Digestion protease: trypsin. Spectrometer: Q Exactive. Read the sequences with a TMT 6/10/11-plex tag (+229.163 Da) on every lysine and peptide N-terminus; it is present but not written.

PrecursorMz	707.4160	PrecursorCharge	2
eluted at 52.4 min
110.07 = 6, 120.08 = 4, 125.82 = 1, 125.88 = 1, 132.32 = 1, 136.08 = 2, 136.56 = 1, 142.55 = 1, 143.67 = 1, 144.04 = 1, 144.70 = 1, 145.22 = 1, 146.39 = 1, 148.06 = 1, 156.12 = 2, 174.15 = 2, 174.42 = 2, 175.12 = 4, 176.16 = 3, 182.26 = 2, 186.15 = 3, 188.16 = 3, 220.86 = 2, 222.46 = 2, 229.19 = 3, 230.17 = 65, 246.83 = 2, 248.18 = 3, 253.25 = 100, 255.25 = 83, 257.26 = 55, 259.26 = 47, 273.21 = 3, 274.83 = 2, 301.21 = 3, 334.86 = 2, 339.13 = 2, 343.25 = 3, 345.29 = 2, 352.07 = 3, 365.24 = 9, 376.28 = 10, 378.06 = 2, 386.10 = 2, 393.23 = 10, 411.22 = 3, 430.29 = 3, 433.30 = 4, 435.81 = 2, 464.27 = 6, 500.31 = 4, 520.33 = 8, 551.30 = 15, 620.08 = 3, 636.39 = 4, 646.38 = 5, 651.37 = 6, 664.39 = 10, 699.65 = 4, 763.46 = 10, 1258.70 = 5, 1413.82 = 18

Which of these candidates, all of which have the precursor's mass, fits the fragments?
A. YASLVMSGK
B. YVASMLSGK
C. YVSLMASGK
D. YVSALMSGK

YASLVMSGK (A). Series b and y, matched ions: 9 for A, 4 for B, 4 for C and 6 for D.

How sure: 99%
Peak identities: whole tag = 230.17, p+ = 1413.82, b3+ = 551.30, b4+ = 664.39, b1+ = 393.23, y1+ = 376.28, b5+ = 763.46, a1+ = 365.24, y3+ = 520.33, y4+ = 651.37, b2+ = 464.27, b4-H2O+ = 646.38, y2+ = 433.30, a4+ = 636.39, immonium Y = 136.08